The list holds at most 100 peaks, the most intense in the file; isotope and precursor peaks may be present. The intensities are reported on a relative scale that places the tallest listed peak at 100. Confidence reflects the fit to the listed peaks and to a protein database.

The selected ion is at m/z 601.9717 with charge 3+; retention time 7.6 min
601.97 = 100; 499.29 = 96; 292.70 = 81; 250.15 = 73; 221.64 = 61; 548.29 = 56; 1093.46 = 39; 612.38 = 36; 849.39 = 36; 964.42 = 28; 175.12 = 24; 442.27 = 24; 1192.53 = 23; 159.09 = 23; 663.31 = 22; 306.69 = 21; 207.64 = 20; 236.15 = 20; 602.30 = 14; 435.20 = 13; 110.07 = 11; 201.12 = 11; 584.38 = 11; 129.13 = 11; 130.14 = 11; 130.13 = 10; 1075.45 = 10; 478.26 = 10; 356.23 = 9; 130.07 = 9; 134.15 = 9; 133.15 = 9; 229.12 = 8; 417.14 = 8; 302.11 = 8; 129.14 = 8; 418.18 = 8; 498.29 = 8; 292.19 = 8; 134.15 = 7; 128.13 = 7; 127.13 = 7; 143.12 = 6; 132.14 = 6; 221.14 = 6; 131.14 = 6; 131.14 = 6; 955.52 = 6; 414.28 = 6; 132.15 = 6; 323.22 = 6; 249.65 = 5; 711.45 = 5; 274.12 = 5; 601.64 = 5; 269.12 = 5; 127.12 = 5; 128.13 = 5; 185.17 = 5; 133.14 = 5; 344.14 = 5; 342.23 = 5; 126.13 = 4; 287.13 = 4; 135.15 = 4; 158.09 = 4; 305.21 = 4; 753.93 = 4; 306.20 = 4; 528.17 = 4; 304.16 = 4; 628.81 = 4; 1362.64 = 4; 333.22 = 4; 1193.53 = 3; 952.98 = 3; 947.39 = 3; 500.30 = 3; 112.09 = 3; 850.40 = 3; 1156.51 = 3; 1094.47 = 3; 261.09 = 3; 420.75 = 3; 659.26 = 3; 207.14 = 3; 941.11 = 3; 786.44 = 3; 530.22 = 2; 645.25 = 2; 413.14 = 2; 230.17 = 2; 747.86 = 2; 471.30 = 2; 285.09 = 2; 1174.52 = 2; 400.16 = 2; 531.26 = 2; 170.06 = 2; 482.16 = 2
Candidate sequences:
1) [TMTpro]-HGIVEDWDLMER, 0.99
PTMs: a TMTpro tag on the N-terminus
Calculated mass: 1802.8946 Da
Backbone bonds with an ion: 11 of 11
Protein match: Actin-related protein 3 (ACTR3, P61158)
Residues: 80-91
Neutral mass: 1802.893 Da
Labelled peaks: 110.07 (imm(H)), 112.09 (imm(R-17)), 126.13 (tag reporter), 127.12 (tag reporter), 127.13 (tag reporter), 128.13 (tag reporter), 128.13 (tag reporter), 129.13 (tag reporter), 129.14 (tag reporter), 130.13 (tag reporter), 130.14 (tag reporter), 131.14 (tag reporter), 131.14 (tag reporter), 132.14 (tag reporter), 132.15 (tag reporter), 133.14 (tag reporter), 133.15 (tag reporter), 134.15 (tag reporter), 134.15 (tag reporter), 135.15 (tag reporter), 158.09 (y_1-17), 159.09 (imm(W)), 175.12 (y_1), 201.12 (int. VE-28), 221.64 (b_1^2+), 229.12 (int. VE), 250.15 (b_2^2+), 261.09 (int. ME), 274.12 (int. DW-28), 287.13 (y_2-17), 302.11 (int. DW), 304.16 (y_2), 305.21 (tag ion), 306.69 (b_3^2+), 344.14 (int. VED), 356.23 (b_4^2+), 414.28 (a_1), 417.14 (int. DWD), 418.18 (y_3-17), 420.75 (b_5^2+), 435.20 (y_3), 442.27 (b_1), 471.30 (a_2), 478.26 (b_6^2+), 499.29 (b_2), 500.30 (b_2 isotope), 530.22 (int. VEDW), 531.26 (y_4-17), 548.29 (y_4), 584.38 (a_3), 601.97 (p^3+), 602.30 (p^3+ isotope), 612.38 (b_3), 628.81 (b_8^2+), 663.31 (y_5), 711.45 (b_4), 849.39 (y_6), 850.40 (y_6 isotope), 947.39 (y_7-17), 955.52 (b_6), 964.42 (y_7), 1075.45 (y_8-18), 1093.46 (y_8), 1094.47 (y_8 isotope), 1174.52 (y_9-18), 1192.53 (y_9), 1193.53 (y_9 isotope), 1362.64 (y_11)

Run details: The sample material stems from Homo sapiens. Cleavage enzyme: trypsin. MS/MS on Orbitrap Astral, fragmentation by HCD.